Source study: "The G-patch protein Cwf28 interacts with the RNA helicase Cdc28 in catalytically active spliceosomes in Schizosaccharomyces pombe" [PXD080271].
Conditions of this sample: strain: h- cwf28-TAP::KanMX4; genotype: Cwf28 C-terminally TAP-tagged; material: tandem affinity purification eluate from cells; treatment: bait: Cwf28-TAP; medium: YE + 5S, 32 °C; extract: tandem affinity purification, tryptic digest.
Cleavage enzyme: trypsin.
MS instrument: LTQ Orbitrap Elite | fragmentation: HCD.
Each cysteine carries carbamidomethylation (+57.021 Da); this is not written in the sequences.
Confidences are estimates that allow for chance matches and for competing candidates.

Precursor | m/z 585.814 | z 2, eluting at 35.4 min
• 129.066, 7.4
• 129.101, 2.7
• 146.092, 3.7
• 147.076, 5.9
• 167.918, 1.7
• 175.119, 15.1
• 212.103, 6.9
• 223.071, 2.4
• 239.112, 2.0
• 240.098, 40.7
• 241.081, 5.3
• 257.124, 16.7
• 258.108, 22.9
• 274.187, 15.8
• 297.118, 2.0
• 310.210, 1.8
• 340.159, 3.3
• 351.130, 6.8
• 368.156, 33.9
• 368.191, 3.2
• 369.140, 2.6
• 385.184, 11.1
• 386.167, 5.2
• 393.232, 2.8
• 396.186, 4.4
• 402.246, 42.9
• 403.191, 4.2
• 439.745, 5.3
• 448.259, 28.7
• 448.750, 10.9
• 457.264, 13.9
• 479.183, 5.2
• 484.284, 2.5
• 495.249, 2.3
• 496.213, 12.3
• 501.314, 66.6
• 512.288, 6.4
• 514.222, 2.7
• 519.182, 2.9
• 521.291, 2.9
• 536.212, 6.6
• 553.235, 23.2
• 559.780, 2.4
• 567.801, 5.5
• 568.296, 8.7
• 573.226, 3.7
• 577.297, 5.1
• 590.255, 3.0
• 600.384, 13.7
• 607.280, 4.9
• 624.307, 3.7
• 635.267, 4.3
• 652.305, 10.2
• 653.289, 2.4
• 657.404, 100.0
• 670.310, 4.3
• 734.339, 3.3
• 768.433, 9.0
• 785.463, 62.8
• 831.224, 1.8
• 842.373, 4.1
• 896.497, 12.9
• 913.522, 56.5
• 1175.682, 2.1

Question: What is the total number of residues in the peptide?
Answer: Peptide length = 10 residues.

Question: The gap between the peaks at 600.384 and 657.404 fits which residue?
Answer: gap=57.020; residue=glycine (G); residue mass=57.021

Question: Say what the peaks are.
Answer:
mz,ion
175.119,y1 +R
274.187,y2 +V
402.246,y3 +Q
501.314,y4 +V
600.384,y5 +V
657.404,y6 +G
785.463,y7 +Q
393.232,y7^2
913.522,y8 +Q
457.264,y8^2
521.291,y9^2 +Q
258.108,b2 +EQ
386.167,b3 +Q
514.222,b4 +Q
670.310,b6 +GV
484.284,y4-NH3
768.433,y7-NH3
896.497,y8-NH3
448.750,y8-NH3^2
240.098,b2-H2O
241.081,b2-NH3
368.156,b3-H2O
369.140,b3-NH3
496.213,b4-H2O
553.235,b5-H2O
652.305,b6-H2O
653.289,b6-NH3
577.297,prec-NH3^2
257.124,internal-QQ
385.184,internal-QQQ

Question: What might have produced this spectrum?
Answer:
1) EQQQGVVQVR 99%